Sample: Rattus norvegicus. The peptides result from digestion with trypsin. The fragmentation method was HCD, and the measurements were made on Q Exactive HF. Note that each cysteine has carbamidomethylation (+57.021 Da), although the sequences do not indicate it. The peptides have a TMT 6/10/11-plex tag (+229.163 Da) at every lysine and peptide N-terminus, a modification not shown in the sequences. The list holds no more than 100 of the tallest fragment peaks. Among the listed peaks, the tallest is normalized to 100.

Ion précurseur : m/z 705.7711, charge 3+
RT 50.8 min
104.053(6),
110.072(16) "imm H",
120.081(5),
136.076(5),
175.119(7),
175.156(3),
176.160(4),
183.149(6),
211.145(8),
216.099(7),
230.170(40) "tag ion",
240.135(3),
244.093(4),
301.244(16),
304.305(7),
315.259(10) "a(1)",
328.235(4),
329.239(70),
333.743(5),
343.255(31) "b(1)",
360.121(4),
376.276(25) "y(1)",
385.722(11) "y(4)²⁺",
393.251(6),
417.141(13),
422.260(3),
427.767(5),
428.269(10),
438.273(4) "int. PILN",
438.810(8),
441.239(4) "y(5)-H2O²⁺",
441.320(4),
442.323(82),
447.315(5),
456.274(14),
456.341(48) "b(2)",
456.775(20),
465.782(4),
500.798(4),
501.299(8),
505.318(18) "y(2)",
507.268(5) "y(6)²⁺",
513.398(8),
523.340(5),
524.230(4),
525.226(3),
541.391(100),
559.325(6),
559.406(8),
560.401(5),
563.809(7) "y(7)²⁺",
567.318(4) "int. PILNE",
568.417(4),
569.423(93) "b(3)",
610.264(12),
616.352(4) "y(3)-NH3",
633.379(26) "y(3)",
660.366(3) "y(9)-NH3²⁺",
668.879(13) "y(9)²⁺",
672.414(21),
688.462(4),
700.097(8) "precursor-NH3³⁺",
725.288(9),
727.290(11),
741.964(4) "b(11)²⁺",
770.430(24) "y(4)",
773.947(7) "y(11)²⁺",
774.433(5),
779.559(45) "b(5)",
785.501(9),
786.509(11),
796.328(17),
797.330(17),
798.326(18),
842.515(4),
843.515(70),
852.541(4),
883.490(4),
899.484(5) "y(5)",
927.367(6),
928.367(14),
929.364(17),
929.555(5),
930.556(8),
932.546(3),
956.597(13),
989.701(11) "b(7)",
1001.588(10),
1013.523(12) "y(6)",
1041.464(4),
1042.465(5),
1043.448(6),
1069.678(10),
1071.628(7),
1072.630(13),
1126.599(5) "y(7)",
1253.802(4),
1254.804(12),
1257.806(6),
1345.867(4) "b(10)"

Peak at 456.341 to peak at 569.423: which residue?
Subtraction gives 113.082, which matches the residue mass of leucine or isoleucine (L/I) (113.084).

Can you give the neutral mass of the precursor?
With 1.00728 as the proton mass, (m/z − 1.00728) × 3 = 2114.291 Da.

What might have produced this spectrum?
ILLPLPILNEHQEK
How sure: 99%
Runners-up: none in contention

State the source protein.
XIAP associated factor 1 (Xaf1, A0ABK0M5E1), residues 263 to 276.

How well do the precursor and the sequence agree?
The calculated m/z is 705.7696, so the error is +2.2 ppm.

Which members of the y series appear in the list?
y1, y2, y3, y4, y5, y6, y7, y9 and y11.

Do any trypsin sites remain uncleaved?
None were missed.